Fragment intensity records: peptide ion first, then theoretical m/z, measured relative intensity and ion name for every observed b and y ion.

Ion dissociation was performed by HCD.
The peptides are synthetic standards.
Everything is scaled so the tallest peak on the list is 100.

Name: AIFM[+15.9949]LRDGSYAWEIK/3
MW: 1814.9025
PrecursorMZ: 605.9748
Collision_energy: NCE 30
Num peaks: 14
147.113 11 y1
185.128 14 b2
260.197 14 y2
332.197 1 b3
389.239 4 y3
575.319 6 y4
612.804 3 y10++
646.356 6 y5
669.346 12 y11++
742.864 15 y12++
809.419 3 y6
816.398 100 y13++
872.940 3 y14++
1068.500 1 y9

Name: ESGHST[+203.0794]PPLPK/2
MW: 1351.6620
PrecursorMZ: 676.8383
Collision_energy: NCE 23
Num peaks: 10
244.166 100 y2
411.162 27 b4
498.194 11 b5
540.290 27 y8++
551.355 43 y5
568.801 32 y9++
612.317 24 y10++
855.482 10 y6
942.514 37 y7
1109.511 25 b9

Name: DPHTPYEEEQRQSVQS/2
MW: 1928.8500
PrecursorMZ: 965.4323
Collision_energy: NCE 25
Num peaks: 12
350.146 4 b3
451.194 8 b4
740.339 2 y12++
790.863 3 y13++
832.427 2 y7
848.882 2 b14++
859.392 55 y14++
907.919 100 y15++
912.911 4 b15++
1090.512 1 y9
1479.671 8 y12
1580.719 1 y13

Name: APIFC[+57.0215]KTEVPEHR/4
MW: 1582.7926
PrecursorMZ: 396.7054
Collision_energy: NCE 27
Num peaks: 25
156.593 5 y2++
169.097 10 b2
175.119 15 y1
269.640 54 y4++
282.181 1 b3
289.815 1 y7+++
312.178 36 y2
319.174 7 y5++
383.696 2 y6++
385.857 1 y9+++
434.220 5 y7++
434.880 14 y10+++
441.220 15 y3
472.575 7 y11+++
498.267 8 y8++
504.926 10 y12+++
523.771 1 b9++
538.273 100 y4
578.282 17 y9++
637.342 10 y5
651.817 28 y10++
708.359 4 y11++
766.384 9 y6
867.432 10 y7
995.527 3 y8

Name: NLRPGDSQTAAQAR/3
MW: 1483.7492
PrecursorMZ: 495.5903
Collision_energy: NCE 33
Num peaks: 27
175.119 16 y1
223.130 2 y4++
228.134 10 b2
246.156 12 y2
258.648 2 y5++
309.172 2 y6++
327.172 4 b6++
370.688 8 b7++
374.215 30 y3
384.235 38 b3
434.717 9 b8++
445.252 100 y4
485.241 6 b9++
516.289 98 y5
520.760 2 b10++
538.310 3 b5
551.268 2 y11++
617.337 98 y6
620.307 7 b12++
629.318 17 y12++
653.337 46 b6
685.860 4 y13++
740.369 29 b7
745.395 4 y7
832.427 2 y8
868.427 23 b8
969.475 3 b9

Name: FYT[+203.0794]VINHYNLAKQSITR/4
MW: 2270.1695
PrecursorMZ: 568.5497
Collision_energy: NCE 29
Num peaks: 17
175.119 3 y1
311.139 51 b2
366.722 4 y6++
476.283 19 y4
515.804 5 y9++
519.955 16 y13+++
552.978 18 y14+++
597.336 4 y10++
604.341 30 y5
665.865 29 y11++
722.886 82 y12++
779.428 100 y13++
803.473 12 y7
828.963 64 y14++
916.557 5 y8
1030.600 13 y9
1193.664 12 y10

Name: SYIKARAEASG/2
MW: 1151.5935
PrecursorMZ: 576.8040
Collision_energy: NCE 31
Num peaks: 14
163.071 24 y2
251.103 86 b2
364.187 13 b3
395.214 26 y8++
451.756 61 y9++
460.253 24 b8++
495.772 26 b9++
533.288 18 y10++
539.288 25 b10++
661.326 69 y7
719.420 8 b6
789.421 100 y8
902.505 54 y9
990.537 11 b9